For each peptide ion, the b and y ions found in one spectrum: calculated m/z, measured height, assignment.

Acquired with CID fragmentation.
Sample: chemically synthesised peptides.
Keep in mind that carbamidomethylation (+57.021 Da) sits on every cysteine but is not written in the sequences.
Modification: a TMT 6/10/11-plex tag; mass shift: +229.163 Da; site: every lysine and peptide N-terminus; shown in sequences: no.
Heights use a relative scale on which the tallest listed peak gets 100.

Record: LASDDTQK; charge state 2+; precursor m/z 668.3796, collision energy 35
343.254,16 [b1]
376.276,17 [y1]
414.291,9 [b2]
461.738,4 [y6++]
497.256,4 [y7++]
501.323,9 [b3]
504.334,4 [y2]
605.382,100 [y3]
616.350,34 [b4]
720.409,26 [y4]
731.377,46 [b5]
832.425,6 [b6]
835.436,6 [y5]
922.468,16 [y6]
960.484,9 [b7]
993.505,19 [y7]

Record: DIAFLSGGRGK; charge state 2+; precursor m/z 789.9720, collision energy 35
345.197,20 [b1]
376.276,4 [y1]
433.297,8 [y2]
452.282,1 [y7++]
458.281,10 [b2]
525.817,2 [y8++]
529.318,16 [b3]
561.335,2 [y9++]
573.827,3 [b9++]
589.398,1 [y3]
602.338,2 [b10++]
617.877,100 [y10++]
646.420,3 [y4]
676.387,24 [b4]
703.441,12 [y5]
876.503,5 [b6]
903.557,12 [y7]
933.524,2 [b7]
990.546,2 [b8]
1050.626,14 [y8]
1121.663,16 [y9]
1146.647,4 [b9]
1203.668,1 [b10]
1234.747,13 [y10]

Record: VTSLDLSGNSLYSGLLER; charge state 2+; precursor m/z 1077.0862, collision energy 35
329.239,7 [b1]
417.246,2 [y3]
430.286,8 [b2]
517.318,11 [b3]
530.330,1 [y4]
587.351,4 [y5]
630.402,10 [b4]
648.333,1 [y12++]
674.383,9 [y6]
745.429,100 [b5]
837.446,11 [y7]
858.513,19 [b6]
945.545,13 [b7]
950.531,6 [y8]
1002.567,5 [b8]
1037.563,10 [y9]
1116.610,8 [b9]
1151.605,7 [y10]
1203.642,7 [b10]
1208.627,21 [y11]
1295.659,32 [y12]
1316.726,6 [b11]
1408.743,76 [y13]
1479.789,8 [b12]
1523.770,20 [y14]
1566.821,3 [b13]
1623.843,2 [b14]
1636.854,6 [y15]
1723.886,11 [y16]
1736.927,4 [b15]
1824.934,22 [y17]
1850.011,2 [b16]
1979.053,6 [b17]

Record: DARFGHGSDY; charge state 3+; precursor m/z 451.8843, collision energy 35
182.081,9 [y1]
286.671,1 [b3++]
297.108,7 [y2]
345.197,68 [b1]
388.716,2 [b5++]
391.659,87 [y7++]
416.234,2 [b2]
441.162,2 [y4]
457.246,8 [b6++]
485.756,10 [b7++]
505.228,100 [y9++]
529.272,17 [b8++]
578.221,6 [y5]
586.786,65 [b9++]

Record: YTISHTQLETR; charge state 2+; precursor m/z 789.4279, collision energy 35
276.167,44 [y2]
393.234,53 [b1]
405.209,5 [y3]
416.232,12 [b5++]
466.756,27 [b6++]
486.249,2 [y8++]
494.281,44 [b2]
518.293,10 [y4]
530.785,37 [b7++]
587.327,21 [b8++]
593.315,8 [y10++]
607.365,46 [b3]
646.352,13 [y5]
651.848,41 [b9++]
694.397,55 [b4]
702.372,31 [b10++]
747.400,43 [y6]
831.456,22 [b5]
884.458,42 [y7]
932.504,19 [b6]
971.490,100 [y8]
1060.562,20 [b7]
1084.575,52 [y9]
1173.646,17 [b8]
1185.622,87 [y10]
1302.689,68 [b9]
1403.737,17 [b10]

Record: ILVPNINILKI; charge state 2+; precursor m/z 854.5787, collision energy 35
343.254,35 [b1]
456.338,58 [b2]
471.831,3 [y6++]
489.360,13 [y2]
555.407,65 [b3]
602.444,13 [y3]
626.913,3 [y9++]
715.528,3 [y4]
766.502,6 [b5]
789.031,23 [b10++]
829.571,13 [y5]
879.586,10 [b6]
942.655,6 [y6]
993.629,3 [b7]
1056.698,6 [y7]
1153.751,100 [y8]
1252.819,13 [y9]
1365.903,13 [y10]

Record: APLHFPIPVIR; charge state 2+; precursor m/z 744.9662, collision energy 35
301.207,35 [b1]
347.734,4 [y6++]
398.260,12 [b2]
421.268,1 [y7++]
446.766,3 [b6++]
484.324,15 [y4]
489.798,13 [y8++]
503.308,9 [b7++]
511.344,14 [b3]
546.340,2 [y9++]
551.834,3 [b8++]
594.866,9 [y10++]
597.408,4 [y5]
601.368,8 [b9++]
648.403,33 [b4]
657.910,8 [b10++]
694.461,83 [y6]
795.471,32 [b5]
841.529,48 [y7]
892.524,4 [b6]
978.588,28 [y8]
1005.608,21 [b7]
1091.672,4 [y9]
1188.725,100 [y10]
1201.729,3 [b9]
1314.814,10 [b10]

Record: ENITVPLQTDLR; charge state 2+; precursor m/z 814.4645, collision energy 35
288.203,65 [y2]
359.213,11 [b1]
403.230,2 [y3]
473.256,22 [b2]
504.278,9 [y4]
578.340,1 [y10++]
586.340,19 [b3]
632.336,1 [y5]
687.387,31 [b4]
745.420,2 [y6]
786.456,100 [b5]
842.473,41 [y7]
883.509,3 [b6]
941.541,7 [y8]
996.593,7 [b7]
1042.589,24 [y9]
1124.651,4 [b8]
1155.673,7 [y10]
1225.699,1 [b9]
1269.716,11 [y11]
1340.726,29 [b10]
1453.810,6 [b11]

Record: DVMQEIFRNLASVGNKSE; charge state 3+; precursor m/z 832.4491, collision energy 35
345.197,58 [b1]
444.266,29 [b2]
475.261,4 [y7++]
510.780,5 [y8++]
575.306,31 [b3]
592.350,18 [y3]
624.834,36 [b8++]
681.856,65 [b9++]
702.394,29 [y11++]
703.365,65 [b4]
706.393,16 [y4]
738.398,33 [b10++]
763.415,91 [y5]
773.916,51 [b11++]
775.928,36 [y12++]
817.432,53 [b12++]
832.407,4 [b5]
862.483,33 [y6]
866.966,13 [b13++]
895.477,15 [b14++]
896.991,11 [y14++]
945.491,64 [b6]
949.515,62 [y7]
952.499,42 [b15++]
961.021,36 [y15++]
1020.552,45 [y8]
1026.541,56 [y16++]
1076.075,100 [y17++]
1092.560,20 [b7]
1131.127,4 [b16++]
1133.636,62 [y9]
1174.643,4 [b17++]
1247.679,24 [y10]
1248.661,16 [b8]
1362.704,4 [b9]
1403.780,2 [y11]
1475.788,5 [b10]
1546.825,7 [b11]
1633.857,4 [b12]
1732.925,5 [b13]

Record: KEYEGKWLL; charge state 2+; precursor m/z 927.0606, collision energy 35
587.428,11 [b1]
633.850,1 [y8++]
711.932,34 [b6++]
716.471,13 [b2]
788.523,2 [y4]
804.971,86 [b7++]
845.545,28 [y5]
861.513,100 [b8++]
879.534,6 [b3]
974.587,4 [y6]
1008.577,25 [b4]
1065.598,2 [b5]
1137.651,13 [y7]
1266.693,12 [y8]
1422.856,2 [b6]

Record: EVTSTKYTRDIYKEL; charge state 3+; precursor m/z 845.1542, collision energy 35
359.213,21 [b1]
458.281,12 [b2]
559.329,9 [b3]
583.343,3 [y7++]
618.402,15 [y3]
633.866,9 [y8++]
646.361,3 [b4]
684.892,6 [b8++]
715.398,18 [y9++]
747.409,6 [b5]
762.943,18 [b9++]
781.466,64 [y4]
820.456,100 [b10++]
876.998,9 [b11++]
894.027,6 [y10++]
894.550,64 [y5]
944.551,9 [y11++]
958.530,15 [b12++]
988.067,24 [y12++]
1009.577,24 [y6]
1038.591,45 [y13++]
1088.125,55 [y14++]
1104.667,6 [b6]
1165.678,6 [y7]
1639.906,3 [b10]